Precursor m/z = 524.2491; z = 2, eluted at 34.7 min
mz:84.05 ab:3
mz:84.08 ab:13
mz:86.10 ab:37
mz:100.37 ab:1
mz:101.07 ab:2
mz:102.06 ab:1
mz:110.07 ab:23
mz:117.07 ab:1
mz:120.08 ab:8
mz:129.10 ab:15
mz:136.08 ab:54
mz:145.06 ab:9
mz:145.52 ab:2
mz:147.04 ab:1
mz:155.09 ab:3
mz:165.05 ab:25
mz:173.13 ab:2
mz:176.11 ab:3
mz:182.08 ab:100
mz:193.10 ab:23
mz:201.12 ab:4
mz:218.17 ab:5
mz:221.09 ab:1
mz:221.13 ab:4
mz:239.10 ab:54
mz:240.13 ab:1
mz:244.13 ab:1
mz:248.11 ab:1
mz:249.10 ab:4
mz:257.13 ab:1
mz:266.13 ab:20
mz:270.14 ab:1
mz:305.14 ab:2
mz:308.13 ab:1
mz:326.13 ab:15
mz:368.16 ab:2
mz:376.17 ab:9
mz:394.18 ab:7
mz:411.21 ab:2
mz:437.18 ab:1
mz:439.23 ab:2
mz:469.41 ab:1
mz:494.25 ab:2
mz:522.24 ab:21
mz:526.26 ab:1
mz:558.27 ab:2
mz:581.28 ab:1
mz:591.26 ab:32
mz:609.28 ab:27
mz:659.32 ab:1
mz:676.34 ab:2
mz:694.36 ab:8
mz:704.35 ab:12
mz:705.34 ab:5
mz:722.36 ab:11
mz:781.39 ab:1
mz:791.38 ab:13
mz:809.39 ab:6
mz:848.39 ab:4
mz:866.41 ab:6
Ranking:
#1 HQQQSLSGY [confident]
Mods: none
Intensity explained: 79%
Backbone bonds with an ion: 7 of 8
From protein: Protein transport protein Sec24B (SEC24B, O95487)
Position in protein: 249-257
Measured neutral mass: 1046.484 Da
Order taken from the database: H1-Q2
Annotation:
ion	m/z
y1	182.08
y2	239.10
y3	326.13
y5	526.26
b2	266.13
b3	394.18
b4	522.24
b5	609.28
b5^2	305.14
b6	722.36
b7	809.39
b8	866.41
y2-18	221.09
b2-18	248.11
b2-17	249.10
b3-18	376.17
b5-18	591.26
b6-18	704.35
b7-18	791.38
a4	494.25
a5	581.28
a6	694.36
a7	781.39
internal SG-28	117.07
internal SG	145.06
internal SL-28	173.13
internal SL	201.12
internal QQ	257.13
Imm-Q-17	84.05
Imm-L/I	86.10
Imm-Q	101.07
Imm-H	110.07
Imm-Y	136.08

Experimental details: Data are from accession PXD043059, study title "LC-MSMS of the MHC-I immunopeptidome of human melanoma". The specimen is from Homo sapiens. The sample: extract: MHC class I immunoprecipitated peptides. The peptides were analyzed without enzymatic digestion. Run on orbitrap.